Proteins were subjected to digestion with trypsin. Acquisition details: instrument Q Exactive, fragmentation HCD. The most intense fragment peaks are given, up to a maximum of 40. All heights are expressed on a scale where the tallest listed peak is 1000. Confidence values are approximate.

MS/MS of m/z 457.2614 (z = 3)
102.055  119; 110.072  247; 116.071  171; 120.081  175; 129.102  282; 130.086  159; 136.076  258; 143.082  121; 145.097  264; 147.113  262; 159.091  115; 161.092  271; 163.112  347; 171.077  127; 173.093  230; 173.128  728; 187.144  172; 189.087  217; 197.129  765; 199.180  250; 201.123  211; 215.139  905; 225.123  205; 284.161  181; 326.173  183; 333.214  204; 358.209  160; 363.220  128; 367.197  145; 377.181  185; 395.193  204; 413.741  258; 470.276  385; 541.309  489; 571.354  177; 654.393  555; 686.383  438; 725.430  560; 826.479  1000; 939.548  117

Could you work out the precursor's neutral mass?
It comes to 1368.762 Da, via (m/z − 1.00728) × 3.

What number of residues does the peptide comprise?
13 amino acid residues.

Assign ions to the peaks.
147.113 = y1 | 333.214 = y3 | 470.276 = y4 | 541.309 = y5 | 654.393 = y6 | 725.430 = y7 | 363.220 = y7 2+ | 826.479 = y8 | 413.741 = y8 2+ | 129.102 = y1-H2O | 130.086 = y1-NH3 | 225.123 = b2-H2O | 326.173 = b3-H2O | 102.055 = a1 | 215.139 = a2 | 145.097 = int(TA-CO) | 161.092 = int(TS-CO) | 171.077 = int(TS-H2O) | 173.093 = int(TA) | 173.128 = int(SI-CO) | 189.087 = int(TS) | 201.123 = int(SI) | 110.072 = immonium H

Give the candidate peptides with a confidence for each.
ELTSITALAHSVK
Assignment confidence: secure

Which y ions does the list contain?
y1, y3, y4, y5, y6, y7 and y8.

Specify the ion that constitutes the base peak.
It is y8 at m/z 826.479: the last 8 residues (TALAHSVK), charge 1+.